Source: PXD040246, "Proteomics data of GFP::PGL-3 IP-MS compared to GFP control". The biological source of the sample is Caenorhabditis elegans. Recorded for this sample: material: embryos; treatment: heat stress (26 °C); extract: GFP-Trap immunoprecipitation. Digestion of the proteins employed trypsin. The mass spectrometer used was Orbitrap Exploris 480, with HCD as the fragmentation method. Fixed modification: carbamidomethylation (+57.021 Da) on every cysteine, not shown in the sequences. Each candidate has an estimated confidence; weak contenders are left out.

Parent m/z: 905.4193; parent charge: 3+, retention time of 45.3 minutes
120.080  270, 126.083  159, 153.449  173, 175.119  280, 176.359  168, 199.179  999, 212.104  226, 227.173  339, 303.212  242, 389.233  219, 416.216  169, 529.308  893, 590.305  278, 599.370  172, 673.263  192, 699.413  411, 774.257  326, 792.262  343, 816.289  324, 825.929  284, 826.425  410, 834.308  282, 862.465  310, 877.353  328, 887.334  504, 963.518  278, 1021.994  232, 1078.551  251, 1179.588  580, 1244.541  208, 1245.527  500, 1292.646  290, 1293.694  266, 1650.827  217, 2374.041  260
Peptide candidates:
#1 LINDGCCCAPNFITDTYGIPEKR 99%
Modified residues: only the fixed ones
Monoisotopic mass: 2713.2298 Da
Backbone bonds with an ion: 11 of 22
From protein: E3 ubiquitin-protein ligase listerin (Y54E10A.11, Q65XX2)
Protein positions: 849-871
Taxon: Caenorhabditis elegans
Order taken from the database: D4-A9, P10-I13, G18-I19, P20-E21
Annotated peaks: y1 = 175.12 | y2 = 303.21 | y4 = 529.31 | y6 = 699.41 | y7 = 862.47 | y8 = 963.52 | y9 = 1078.55 | y10 = 1179.59 | y10++ = 590.31 | y14 = 1650.83 | y14++ = 825.93 | y20 = 2374.04 | y21++ = 1244.54 | b2 = 227.17 | b7-NH3 = 816.29 | a2 = 199.18 | internal PN = 212.10 | imm F = 120.08 | y14++ M+1 = 826.43